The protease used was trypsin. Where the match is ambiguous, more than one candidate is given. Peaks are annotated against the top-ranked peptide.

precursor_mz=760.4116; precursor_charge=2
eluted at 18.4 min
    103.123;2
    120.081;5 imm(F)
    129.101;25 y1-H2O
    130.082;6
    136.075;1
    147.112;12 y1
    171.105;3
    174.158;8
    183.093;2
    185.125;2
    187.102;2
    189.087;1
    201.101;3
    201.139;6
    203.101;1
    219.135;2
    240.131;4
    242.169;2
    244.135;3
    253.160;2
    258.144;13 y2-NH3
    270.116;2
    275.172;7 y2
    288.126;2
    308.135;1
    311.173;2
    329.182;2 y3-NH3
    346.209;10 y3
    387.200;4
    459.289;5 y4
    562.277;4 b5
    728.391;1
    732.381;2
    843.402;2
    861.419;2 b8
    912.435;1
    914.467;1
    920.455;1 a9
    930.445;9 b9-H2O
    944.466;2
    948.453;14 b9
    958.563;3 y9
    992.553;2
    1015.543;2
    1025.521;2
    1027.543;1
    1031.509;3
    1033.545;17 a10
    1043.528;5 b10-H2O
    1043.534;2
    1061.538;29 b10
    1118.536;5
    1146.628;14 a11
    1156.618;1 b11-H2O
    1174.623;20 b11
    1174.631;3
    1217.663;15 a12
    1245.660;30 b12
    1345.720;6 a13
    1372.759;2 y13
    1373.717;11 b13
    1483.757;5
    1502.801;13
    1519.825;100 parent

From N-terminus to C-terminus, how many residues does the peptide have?
14 residues in total.

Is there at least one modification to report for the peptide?
No.

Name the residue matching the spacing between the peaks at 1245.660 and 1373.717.
Gap of 128.057 observed, consistent with residue mass 128.059 for glutamine (Q).

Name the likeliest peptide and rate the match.
FSGNRPTTSILAQK
Confidence: 0.99
Other contenders: none in contention

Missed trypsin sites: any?
It has none.

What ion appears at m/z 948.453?
Peak m/z 948.453 -> b9: the first 9 residues (FSGNRPTTS), charge 1+.